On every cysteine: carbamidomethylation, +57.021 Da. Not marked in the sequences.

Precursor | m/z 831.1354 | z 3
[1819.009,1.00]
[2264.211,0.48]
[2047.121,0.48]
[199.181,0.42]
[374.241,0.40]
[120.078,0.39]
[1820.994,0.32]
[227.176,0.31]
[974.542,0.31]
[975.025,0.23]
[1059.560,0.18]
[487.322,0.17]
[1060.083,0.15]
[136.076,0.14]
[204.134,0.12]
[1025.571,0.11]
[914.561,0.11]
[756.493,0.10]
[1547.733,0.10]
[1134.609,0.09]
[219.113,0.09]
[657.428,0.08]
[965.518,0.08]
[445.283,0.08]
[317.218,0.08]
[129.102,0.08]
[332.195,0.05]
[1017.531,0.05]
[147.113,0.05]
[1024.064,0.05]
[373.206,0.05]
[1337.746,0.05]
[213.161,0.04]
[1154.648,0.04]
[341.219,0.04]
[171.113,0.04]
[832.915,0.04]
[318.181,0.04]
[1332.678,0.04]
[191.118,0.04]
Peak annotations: y1+ (147.113); y2+ (204.134); y3+ (317.218); y5+ (487.322); y7+ (657.428); y8+ (756.493); y10+ (914.561); y13+ (1337.746); y17+ (1819.009); y19+ (2047.121); y19++ (1024.064); b2+ (227.176); b3+ (374.241); b4+ (445.283); b10+ (1154.648); y1-H2O+ (129.102); y18-H2O++ (965.518); a2+ (199.181); int. AV (171.113); int. FA-CO (191.118); int. VI (213.161); int. FA (219.113); int. FAV (318.181); int. LFA (332.195); int. AVAV (341.219); F immonium (120.078); Y immonium (136.076)
Possible identities: {"LLFAVEPERVPYYSAVAVIGLGK": 0.99}
Mods: none
Monoisotopic mass: 2490.3886 Da
Mass error: -1.7 ppm
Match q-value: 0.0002
Protein: Cytosol aminopeptidase (S-Lap2, Q9VSM7)
Location: 104-126
Order not fixed by the main ion series: V5-E6, P7-V10, P11-Y13, S14-A15, A17-V18, I19-G20

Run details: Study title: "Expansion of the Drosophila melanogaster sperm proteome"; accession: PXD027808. The sample was prepared from Drosophila melanogaster. Sample details: strain: w1118; material: sperm from seminal vesicles; time: 7 days old; medium: cornmeal medium. Proteins were proteolysed with trypsin. Analysis was carried out on Q Exactive.